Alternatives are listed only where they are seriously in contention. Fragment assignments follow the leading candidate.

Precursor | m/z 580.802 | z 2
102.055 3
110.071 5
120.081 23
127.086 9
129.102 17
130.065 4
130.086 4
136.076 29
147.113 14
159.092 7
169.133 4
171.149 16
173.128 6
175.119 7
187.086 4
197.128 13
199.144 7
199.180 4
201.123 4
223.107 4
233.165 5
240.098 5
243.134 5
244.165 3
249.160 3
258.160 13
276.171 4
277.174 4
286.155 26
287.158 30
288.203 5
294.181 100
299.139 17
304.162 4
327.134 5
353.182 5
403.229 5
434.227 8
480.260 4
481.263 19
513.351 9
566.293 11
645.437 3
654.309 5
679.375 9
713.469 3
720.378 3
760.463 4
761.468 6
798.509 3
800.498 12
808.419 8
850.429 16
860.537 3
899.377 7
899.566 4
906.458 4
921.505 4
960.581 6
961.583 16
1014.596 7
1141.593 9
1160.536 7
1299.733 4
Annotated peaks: immonium Y at 136.076; y4 at 566.293; y5 at 679.375; y6 at 808.419; y1 at 175.119; b2 at 240.098; b3 at 353.182; y3 at 403.229; y2 at 304.162; y7 at 921.505; immonium E at 102.055
Assignment: [Gln->pyro-Glu]-QQLELYVER 99%
Molecular formula: C52H81N13O17; Calculated mass: 1159.5873 Da; Matched intensity: 15%; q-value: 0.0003; Stretches of unproven order: Q1-Q2

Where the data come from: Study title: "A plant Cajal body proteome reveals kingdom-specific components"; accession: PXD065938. Sampled organism(s): Nicotiana benthamiana. Protease for the digest: trypsin. Fragments with a clear isotope pattern were recalculated as singly charged ions.